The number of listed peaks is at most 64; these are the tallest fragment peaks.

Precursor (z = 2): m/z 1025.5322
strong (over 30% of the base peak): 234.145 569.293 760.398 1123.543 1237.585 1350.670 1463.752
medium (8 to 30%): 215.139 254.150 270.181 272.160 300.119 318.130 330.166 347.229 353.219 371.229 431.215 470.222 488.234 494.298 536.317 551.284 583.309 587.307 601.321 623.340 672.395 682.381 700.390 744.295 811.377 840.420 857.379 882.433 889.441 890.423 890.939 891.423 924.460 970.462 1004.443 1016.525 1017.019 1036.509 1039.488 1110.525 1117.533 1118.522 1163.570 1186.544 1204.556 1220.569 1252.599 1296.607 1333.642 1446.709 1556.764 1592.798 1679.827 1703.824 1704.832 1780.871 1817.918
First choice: VGLTSEILNSFEHEFLSK (very high)
Modified residues: none; Calculated mass: 2049.0419 Da; Intensity explained: 72%; Protein: DNA polymerase alpha subunit B (POLA2, Q14181); Taxon: Homo sapiens
Fragment matches: LT internal (215.139), y2 (234.145), GLT-18 internal (254.150), b3 (270.181), GLT internal (272.160), TSE-18 internal (300.119), TSE internal (318.130), SEI internal (330.166), y3 (347.229), b4-18 (353.219), b4 (371.229), LTSE internal (431.215), y4 (494.298), b6-18 (569.293), b6 (587.307), y5 (623.340), a7 (672.395), b7-18 (682.381), b7 (700.390), y6 (760.398), y14^2 (840.420), y15-17^2 (882.433), y7 (889.441), y15^2 (890.939), parent-18^2 (1016.525), parent-17^2 (1017.019), y8 (1036.509), y9 (1123.543), y10-17 (1220.569), y10 (1237.585), y11-17 (1333.642), y11 (1350.670), y12 (1463.752), b14 (1556.764), y13 (1592.798), y14 (1679.827), b15 (1703.824), b15+i (1704.832), y15 (1780.871)

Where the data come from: Sample from Homo sapiens. Conditions of this sample: run type: fraction series; material: cell lysate tryptic digest; method: 2D SCX-RP UHPLC-MS/MS, short gradients; fraction: SCX 50 mM salt step. The digest was prepared with trypsin. The data were collected using HCD fragmentation.